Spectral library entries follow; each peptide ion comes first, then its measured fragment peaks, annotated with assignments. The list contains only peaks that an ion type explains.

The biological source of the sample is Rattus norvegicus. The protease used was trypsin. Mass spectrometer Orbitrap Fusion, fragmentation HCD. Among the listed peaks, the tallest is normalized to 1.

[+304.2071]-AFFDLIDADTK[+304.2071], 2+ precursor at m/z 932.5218
120.081 <0.148> Imm-F,
201.124 <0.024> internal DL-CO,
229.119 <0.028> internal DL,
263.103 <0.023> internal FD,
305.215 <0.411> tag ion,
342.203 <0.022> internal DLI,
348.257 <0.399> a1,
376.252 <0.962> b1,
410.172 <0.089> internal FFD,
451.320 <0.350> y1,
495.326 <0.107> a2,
523.254 <0.038> internal FFDL,
523.321 <0.391> b2,
534.358 <0.029> y2-H2O,
552.368 <0.754> y2,
642.394 <0.077> a3,
649.382 <0.034> y3-H2O,
667.395 <0.130> y3,
670.389 <0.132> b3,
720.420 <0.023> y4-H2O,
738.433 <0.308> y4,
785.416 <1.000> b4,
853.459 <0.167> y5,
870.503 <0.063> a5,
898.500 <0.367> b5,
966.542 <0.081> y6,
983.589 <0.027> a6,
1011.584 <0.122> b6,
1079.628 <0.105> y7,
1126.611 <0.195> b7,
1194.654 <0.034> y8,
1197.644 <0.035> b8,
1312.676 <0.066> b9,
1341.718 <0.021> y9
How sure: 99%

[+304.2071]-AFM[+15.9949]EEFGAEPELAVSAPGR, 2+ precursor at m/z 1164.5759
120.081 <0.077> Imm-F,
158.092 <0.079> y1-NH3,
175.119 <0.118> y1,
227.102 <0.186> internal EP,
305.214 <0.316> tag ion,
312.166 <0.302> y3-NH3,
329.193 <0.401> y3,
340.187 <0.137> internal PEL,
348.256 <0.314> a1,
376.251 <1.000> b1,
400.230 <0.157> y4,
411.223 <0.099> internal PELA,
487.262 <0.224> y5,
495.325 <0.363> a2,
510.292 <0.087> internal PELAV,
523.320 <0.453> b2,
586.330 <0.143> y6,
606.357 <0.201> b3-CH4SO,
657.368 <0.160> y7,
735.399 <0.225> b4-CH4SO,
770.451 <0.372> y8,
864.441 <0.274> b5-CH4SO,
928.438 <0.084> b5,
996.546 <0.767> y10,
997.550 <0.800> y10 iso1,
1011.508 <0.076> b6-CH4SO,
1253.642 <0.106> y13,
1400.717 <0.112> y14,
1529.754 <0.095> y15,
1641.787 <0.073> y16-NH3
How sure: 99%

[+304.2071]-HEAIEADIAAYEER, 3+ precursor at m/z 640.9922
136.076 <0.110> Imm-Y,
157.134 <0.067> internal AI-CO,
158.092 <0.076> y1-NH3,
159.076 <0.080> internal AD-CO,
175.119 <0.242> y1,
185.129 <0.048> internal AI,
187.071 <0.053> internal AD,
221.640 <0.274> b1 2+,
243.134 <0.078> internal IE,
286.161 <0.740> b2 2+,
304.161 <0.268> y2,
305.214 <0.245> tag ion,
321.680 <1.000> b3 2+,
378.222 <0.102> b4 2+,
414.278 <0.142> a1,
442.273 <0.555> b1,
442.743 <0.143> b5 2+,
535.775 <0.173> b7 2+,
571.316 <0.320> b2,
596.267 <0.104> y4,
667.304 <0.221> y5,
738.341 <0.379> y6,
755.436 <0.064> b4,
851.426 <0.181> y7,
966.452 <0.098> y8,
1037.489 <0.086> y9,
1166.530 <0.057> y10
How sure: 99%

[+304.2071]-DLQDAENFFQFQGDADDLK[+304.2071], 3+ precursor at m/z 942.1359
120.081 <1.000> Imm-F,
159.076 <0.047> internal DA-CO,
187.071 <0.086> internal DA,
201.087 <0.091> internal AE,
234.124 <0.094> internal NF-CO,
244.093 <0.136> internal QD,
248.139 <0.045> internal FQ-CO,
262.118 <0.077> internal NF,
267.149 <0.079> internal FF-CO,
276.134 <0.318> internal FQ,
295.144 <0.043> internal FF,
301.114 <0.041> internal QGD,
305.214 <0.142> tag ion,
315.129 <0.049> internal QDA,
316.114 <0.065> internal DAE,
409.186 <0.044> internal NFF,
420.241 <0.425> b1,
423.202 <0.060> internal FFQ,
451.319 <0.839> y1,
533.325 <0.345> b2,
564.404 <0.407> y2,
633.388 <0.040> a3,
661.384 <0.394> b3,
679.431 <0.255> y3,
759.385 <0.053> b4-NH3,
776.410 <0.654> b4,
794.457 <0.156> y4,
847.447 <0.350> b5,
865.494 <0.144> y5,
976.490 <0.271> b6,
980.522 <0.043> y6,
1037.542 <0.179> y7,
1090.532 <0.304> b7,
1148.573 <0.047> y8-NH3,
1209.606 <0.040> a8,
1237.601 <0.092> b8
How sure: 99%

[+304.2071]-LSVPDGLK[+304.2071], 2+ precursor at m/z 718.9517
213.087 <0.030> internal PD,
270.108 <0.053> internal PDG,
305.214 <0.372> tag ion,
383.193 <0.022> internal PDGL,
390.304 <0.316> a1,
418.298 <0.753> b1,
451.320 <0.555> y1,
477.336 <0.087> a2,
487.320 <0.274> b2-H2O,
505.331 <1.000> b2,
564.404 <0.076> y2,
576.405 <0.268> a3,
586.389 <0.311> b3-H2O,
604.399 <0.373> b3,
621.426 <0.661> y3,
736.453 <0.056> y4,
815.496 <0.051> y5-H2O,
816.478 <0.157> b5,
833.506 <0.747> y5,
873.498 <0.035> b6,
932.573 <0.052> y6,
958.588 <0.022> a7,
986.582 <0.042> b7,
1019.605 <0.080> y7
How sure: 99%

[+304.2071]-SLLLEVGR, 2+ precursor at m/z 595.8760
157.109 <0.054> y1-H2O,
158.093 <0.345> y1-NH3,
175.119 <0.690> y1,
199.181 <0.074> internal LL-CO,
215.114 <0.167> y2-NH3,
227.175 <0.095> internal LL,
232.141 <0.144> y2,
243.134 <0.154> internal LE,
305.215 <0.169> tag ion,
314.182 <0.134> y3-NH3,
331.209 <1.000> y3,
356.218 <0.066> internal LLE,
364.251 <0.062> a1,
392.247 <0.219> b1,
460.252 <0.140> y4,
469.302 <0.053> internal LLLE,
477.336 <0.063> a2,
487.320 <0.074> b2-H2O,
505.331 <0.331> b2,
573.336 <0.135> y5,
590.420 <0.100> a3,
618.415 <0.726> b3,
686.419 <0.124> y6,
731.499 <0.285> b4,
799.503 <0.074> y7,
860.545 <0.334> b5
How sure: 99%